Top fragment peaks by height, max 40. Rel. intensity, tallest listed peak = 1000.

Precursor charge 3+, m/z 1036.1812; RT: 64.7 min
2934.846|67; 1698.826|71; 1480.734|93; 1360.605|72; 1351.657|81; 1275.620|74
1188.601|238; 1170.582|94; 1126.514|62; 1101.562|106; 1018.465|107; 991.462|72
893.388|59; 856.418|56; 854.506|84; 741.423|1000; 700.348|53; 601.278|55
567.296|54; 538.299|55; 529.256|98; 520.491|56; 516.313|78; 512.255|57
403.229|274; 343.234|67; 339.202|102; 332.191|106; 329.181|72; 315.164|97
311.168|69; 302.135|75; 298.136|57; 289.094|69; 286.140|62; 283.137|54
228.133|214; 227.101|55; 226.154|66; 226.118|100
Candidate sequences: {"NLTEALADVAKGNETVEYSC[Carbamidomethyl]SLPQLAQGK": 0.90}
Molecular formula: C132H216N36O48S
Calculated mass: 3105.5288 Da
Intensity explained: 69%
Bonds covered: 11 of 28
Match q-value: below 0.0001
From protein: methylmalonate-semialdehyde dehydrogenase (CoA acylating) (PTTT1_LOCUS13502, A0A8J9THY1)
Protein positions: 109-137
Species: Phaeodactylum tricornutum
Neutral mass: 3105.522 Da
Residues whose order the peaks leave open: N1-L2, E4-A5, L6-E17, C20-S21, P23-Q24, Q27-K29
Peak labels: 332.191 (y3) | 403.229 (y4) | 516.313 (y5) | 741.423 (y7) | 854.506 (y8) | 1101.562 (y10) | 1188.601 (y11) | 1351.657 (y12) | 228.133 (b2) | 329.181 (b3) | 529.256 (b5) | 315.164 (y3-NH3) | 1170.582 (y11-H2O) | 311.168 (b3-H2O) | 226.118 (internal-PQ) | 286.140 (internal-ADV) | 302.135 (internal-TEA) | 339.202 (internal-LPQ) | 538.299 (internal-PQLAQ)

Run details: The sample was prepared from Phaeodactylum tricornutum. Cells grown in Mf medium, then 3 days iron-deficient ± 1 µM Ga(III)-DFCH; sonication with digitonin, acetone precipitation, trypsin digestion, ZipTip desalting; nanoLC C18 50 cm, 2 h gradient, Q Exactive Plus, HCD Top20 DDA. Digestion protease: trypsin. The data come from Q Exactive Plus.